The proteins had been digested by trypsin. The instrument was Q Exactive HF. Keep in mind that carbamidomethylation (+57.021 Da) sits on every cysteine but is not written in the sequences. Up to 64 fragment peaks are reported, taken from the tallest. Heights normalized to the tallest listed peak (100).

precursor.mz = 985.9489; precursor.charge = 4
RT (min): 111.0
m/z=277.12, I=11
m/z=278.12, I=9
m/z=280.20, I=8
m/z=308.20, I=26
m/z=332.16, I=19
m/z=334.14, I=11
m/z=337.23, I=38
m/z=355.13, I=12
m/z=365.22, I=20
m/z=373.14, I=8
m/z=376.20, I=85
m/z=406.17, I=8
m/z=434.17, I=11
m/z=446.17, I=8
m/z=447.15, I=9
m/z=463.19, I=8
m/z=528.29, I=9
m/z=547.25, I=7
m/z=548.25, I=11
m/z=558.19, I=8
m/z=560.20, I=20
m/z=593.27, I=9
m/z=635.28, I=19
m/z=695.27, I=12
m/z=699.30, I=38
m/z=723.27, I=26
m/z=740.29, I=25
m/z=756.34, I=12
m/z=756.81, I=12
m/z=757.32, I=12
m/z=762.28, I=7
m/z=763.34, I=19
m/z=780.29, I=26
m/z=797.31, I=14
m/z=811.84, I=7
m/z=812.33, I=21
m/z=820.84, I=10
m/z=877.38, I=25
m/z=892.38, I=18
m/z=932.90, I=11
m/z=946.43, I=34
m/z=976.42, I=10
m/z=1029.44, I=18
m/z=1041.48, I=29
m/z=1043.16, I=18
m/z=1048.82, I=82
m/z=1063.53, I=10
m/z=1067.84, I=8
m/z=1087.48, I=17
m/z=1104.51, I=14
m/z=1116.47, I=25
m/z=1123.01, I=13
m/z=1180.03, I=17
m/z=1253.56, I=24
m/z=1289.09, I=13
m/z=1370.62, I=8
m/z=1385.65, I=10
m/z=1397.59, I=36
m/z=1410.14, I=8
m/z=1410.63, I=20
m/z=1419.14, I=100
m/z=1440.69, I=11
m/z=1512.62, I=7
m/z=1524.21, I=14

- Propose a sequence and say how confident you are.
  GFEENYGPPIPYAFNYLSQLQDGSHSHEQSGDGSGR
Certainty: 99%

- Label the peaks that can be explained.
  y4 376.20
y7 635.28
y8 763.34
y9 892.38
y10 1029.44
y11 1116.47
y14 1397.59
y14++ 699.30
y15 1512.62
y15++ 756.81
y16++ 820.84
y17++ 877.38
y20++ 1041.48
y21++ 1123.01
y22++ 1180.03
y23++ 1253.56
y24++ 1289.09
y25++ 1370.62
y26++ 1419.14
y26+++ 946.43
y28++ 1524.21
y29+++ 1048.82
y30+++ 1067.84
b3 334.14
b4 463.19
b6 740.29
b7 797.31
b10 1104.51
y16-H2O++ 811.84
y16-NH3++ 812.33
y18-NH3++ 932.90
y19-NH3++ 976.42
y26-H2O++ 1410.14
y26-NH3++ 1410.63
b5-NH3 560.20
b6-NH3 723.27
b7-NH3 780.29
b10-NH3 1087.48
internal FE 277.12
internal NY 278.12
internal PPI 308.20
internal PYA 332.16
internal EEN-H2O 355.13
internal GPPI 365.22
internal EEN 373.14
internal FEE 406.17
internal PYAFNY 756.34

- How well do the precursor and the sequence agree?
  m/z calculated: 985.9413. Resulting error: +7.7 ppm.

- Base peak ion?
  Peak m/z 1419.14 -> y26++: the last 26 residues (PYAFNYLSQLQDGSHSHEQSGDGSGR), charge 2+.